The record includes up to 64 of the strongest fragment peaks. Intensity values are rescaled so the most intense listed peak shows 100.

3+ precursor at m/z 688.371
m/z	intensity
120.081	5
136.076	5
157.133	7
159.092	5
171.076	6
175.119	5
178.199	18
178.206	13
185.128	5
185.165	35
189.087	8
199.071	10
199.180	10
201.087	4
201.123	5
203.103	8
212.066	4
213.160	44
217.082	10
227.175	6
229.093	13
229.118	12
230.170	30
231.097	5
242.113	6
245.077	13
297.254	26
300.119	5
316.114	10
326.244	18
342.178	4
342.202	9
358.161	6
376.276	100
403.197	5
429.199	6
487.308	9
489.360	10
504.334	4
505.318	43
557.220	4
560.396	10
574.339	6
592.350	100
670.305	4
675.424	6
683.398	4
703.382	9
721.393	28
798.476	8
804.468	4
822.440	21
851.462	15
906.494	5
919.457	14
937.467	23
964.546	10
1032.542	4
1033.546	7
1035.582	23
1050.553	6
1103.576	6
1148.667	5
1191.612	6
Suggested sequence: VLLLDEATSALDTESEK[+229.1629] - 99%
Modifications: a TMT 6/10/11-plex tag on K17
Backbone bonds with an ion: 10 of 16
Organism: Mus musculus
Ions assigned: {"y_1": 376.276, "y_2": 505.318, "y_3": 592.350, "y_4": 721.393, "y_5": 822.440, "y_6": 937.467, "y_7": 1050.553, "b_2": 213.160, "b_3": 326.244, "b_6": 683.398, "y_2-H2O": 487.308, "y_3-H2O": 574.339, "y_4-H2O": 703.382, "y_6-H2O": 919.457, "y_7-H2O": 1032.542, "y_8-H2O": 1103.576, "a_2": 185.165, "int AL-CO": 157.133, "int TS-H2O": 171.076, "int AL": 185.128, "int TS": 189.087, "int DT-H2O": 199.071, "int LL-CO": 199.180, "int EA": 201.087, "int LD-CO": 201.123, "int TE-CO": 203.103, "int DT": 217.082, "int LL": 227.175, "int LD": 229.118, "int TE": 231.097, "int DE": 245.077, "int DEA": 316.114, "int LLD": 342.202, "int LDE": 358.161, "int LDEA": 429.199, "intact tag": 230.170}

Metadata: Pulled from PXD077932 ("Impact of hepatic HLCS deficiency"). The sample under study is from Mus musculus. The sample: run type: fraction series; material: liver; genotype: Hlcs floxed; time: 24 h fasted; tmt mix: eGFP-injected control and iCre-injected Hlcs liver knockout; fraction: 19. Digestion of the proteins employed trypsin. Recorded with HCD fragmentation (instrument: Orbitrap Fusion Lumos).